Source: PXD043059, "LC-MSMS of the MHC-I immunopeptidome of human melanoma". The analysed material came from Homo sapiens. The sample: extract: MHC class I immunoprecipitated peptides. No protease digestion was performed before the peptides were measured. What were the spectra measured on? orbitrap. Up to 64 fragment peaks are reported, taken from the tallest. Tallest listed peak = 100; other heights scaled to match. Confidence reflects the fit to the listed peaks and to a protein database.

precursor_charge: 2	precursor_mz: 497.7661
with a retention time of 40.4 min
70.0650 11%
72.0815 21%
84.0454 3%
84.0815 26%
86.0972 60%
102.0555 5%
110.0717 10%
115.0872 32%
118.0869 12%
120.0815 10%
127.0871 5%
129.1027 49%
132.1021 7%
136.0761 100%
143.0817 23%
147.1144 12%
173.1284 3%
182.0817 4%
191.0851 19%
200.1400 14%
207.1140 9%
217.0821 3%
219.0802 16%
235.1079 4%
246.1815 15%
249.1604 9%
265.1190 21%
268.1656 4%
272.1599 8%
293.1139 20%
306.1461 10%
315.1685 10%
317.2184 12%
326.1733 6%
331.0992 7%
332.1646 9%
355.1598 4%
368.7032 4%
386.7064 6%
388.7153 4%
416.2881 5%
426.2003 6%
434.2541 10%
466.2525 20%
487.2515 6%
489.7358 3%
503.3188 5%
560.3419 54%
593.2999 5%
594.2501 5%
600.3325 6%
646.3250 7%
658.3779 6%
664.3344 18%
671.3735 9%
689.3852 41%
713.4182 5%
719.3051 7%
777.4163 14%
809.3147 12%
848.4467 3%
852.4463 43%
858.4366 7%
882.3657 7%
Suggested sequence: AAYEGSVAKV (0.99)
Modifications: none; Formula: C44H71N11O15; Monoisotopic mass: 993.5131 Da; Precursor mass error: +4.6 ppm; Matched intensity: 55%; Bond coverage: 8 of 9; Protein: Codanin-1 (CDAN1, Q8IWY9); Protein positions: 411-420; Organism: Homo sapiens; Precursor neutral mass: 993.518 Da; Order not fixed by the main ion series: none
Ions assigned:
* 136.0761 = Imm-Y
* 560.3419 = y6
* 852.4463 = y8
* 689.3852 = y7
* 115.0872 = a2
* 84.0815 = Imm-K-NH3
* 143.0817 = b2
* 265.1190 = internal YE-CO
* 72.0815 = Imm-V
* 293.1139 = internal YE
* 246.1815 = y2
* 200.1400 = internal AK
* 317.2184 = y3
* 118.0869 = y1
* 315.1685 = internal GSVA
* 306.1461 = b3
* 671.3735 = y7-H2O
* 207.1140 = internal AY-CO
* 272.1599 = y6-NH3^2
* 102.0555 = Imm-E
* 416.2881 = y4
* 503.3188 = y5
* 235.1079 = internal AY
* 84.0454 = Imm-E-H2O